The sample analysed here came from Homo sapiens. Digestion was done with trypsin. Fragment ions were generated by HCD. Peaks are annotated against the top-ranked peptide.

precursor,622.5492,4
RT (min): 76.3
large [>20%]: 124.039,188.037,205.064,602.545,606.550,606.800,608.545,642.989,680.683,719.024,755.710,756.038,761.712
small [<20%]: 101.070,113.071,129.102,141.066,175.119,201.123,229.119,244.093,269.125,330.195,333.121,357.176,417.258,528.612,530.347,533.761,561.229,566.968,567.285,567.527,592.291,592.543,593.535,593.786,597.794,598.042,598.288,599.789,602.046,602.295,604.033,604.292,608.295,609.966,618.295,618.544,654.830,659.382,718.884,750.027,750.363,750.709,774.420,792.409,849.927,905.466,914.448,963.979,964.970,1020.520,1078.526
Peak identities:
y1: 175.119
y3: 417.258
y4: 530.347
y5: 659.382
y5(2+): 330.195
y6: 774.420
y8(2+): 533.761
y10(2+): 654.830
y11(2+): 718.884
y12(2+): 792.409
y12(3+): 528.612
y13(2+): 849.927
y14(2+): 914.448
y14(3+): 609.966
y15(2+): 963.979
y15(3+): 642.989
y16(2+): 1020.520
y16(3+): 680.683
y17(3+): 719.024
y18(3+): 761.712
y19(4+): 608.295
b2: 205.064
b3: 333.121
b5: 561.229
b2-CH4SO: 141.066
b3-CH4SO: 269.125
prec-CH4SO(4+): 606.550
prec-NH3(4+): 618.295
internal QDL: 357.176
imm Q: 101.070
prec-CH4SO(4+)+i: 606.800
y19(4+)+i: 608.545
prec-NH3(4+)+i: 618.544
Candidate peptides:
1) GM[+15.9949]QDLVEDFKNKYEDEINKR, confident
Mods: oxidation on M2
Molecular formula: C106H167N29O38S
Theoretical neutral mass: 2486.1748 Da
Precursor error: -2.8 ppm
Matched intensity: 61%
Cleavages seen: 16 of 19
Species: Homo sapiens
Order not fixed by the main ion series: N11-K12, Y13-E14, N18-K19